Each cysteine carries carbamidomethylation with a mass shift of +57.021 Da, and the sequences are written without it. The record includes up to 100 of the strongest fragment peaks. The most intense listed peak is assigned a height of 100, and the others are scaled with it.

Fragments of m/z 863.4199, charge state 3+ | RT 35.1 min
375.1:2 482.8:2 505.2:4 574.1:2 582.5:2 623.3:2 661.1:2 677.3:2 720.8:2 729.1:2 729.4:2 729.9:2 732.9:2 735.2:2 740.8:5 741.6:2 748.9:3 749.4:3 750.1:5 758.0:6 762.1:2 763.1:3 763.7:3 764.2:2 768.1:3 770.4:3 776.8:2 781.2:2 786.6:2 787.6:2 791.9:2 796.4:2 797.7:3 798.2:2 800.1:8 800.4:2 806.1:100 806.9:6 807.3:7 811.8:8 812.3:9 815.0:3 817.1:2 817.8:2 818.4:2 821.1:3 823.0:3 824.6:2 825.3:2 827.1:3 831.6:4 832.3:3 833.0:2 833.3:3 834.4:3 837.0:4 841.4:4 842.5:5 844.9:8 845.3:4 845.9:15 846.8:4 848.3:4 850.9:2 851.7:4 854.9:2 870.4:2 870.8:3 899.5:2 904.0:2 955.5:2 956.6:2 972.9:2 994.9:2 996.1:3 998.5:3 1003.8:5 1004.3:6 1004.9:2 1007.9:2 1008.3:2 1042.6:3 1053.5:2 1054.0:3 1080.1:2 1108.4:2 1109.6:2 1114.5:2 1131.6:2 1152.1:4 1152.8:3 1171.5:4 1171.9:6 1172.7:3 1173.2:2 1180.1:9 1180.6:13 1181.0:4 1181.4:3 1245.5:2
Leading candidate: TKGPVVSNGSGFPDHNMTTSPAGTTK, probable
Mods: none | Molecular formula: C109H174N32O39S | Calculated mass: 2587.2337 Da | Precursor mass error: +1.6 ppm | Intensity explained: 4% | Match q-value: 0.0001 | Precursor neutral mass: 2587.238 Da | Residues whose order the peaks leave open: T1-K2, G3-K26
Fragment matches:
- a9, 812.3
- y24^2+, 1180.1

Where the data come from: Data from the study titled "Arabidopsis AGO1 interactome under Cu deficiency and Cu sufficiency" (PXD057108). The sample derives from Arabidopsis thaliana. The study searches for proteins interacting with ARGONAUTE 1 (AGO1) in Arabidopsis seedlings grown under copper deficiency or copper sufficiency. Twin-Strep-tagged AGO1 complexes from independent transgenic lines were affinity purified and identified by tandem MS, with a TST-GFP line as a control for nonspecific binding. Peptides were produced with trypsin as the protease. The fragmentation method was CID, and the measurements were made on Orbitrap Fusion. The fragment scans are low resolution (about ±0.5 m/z).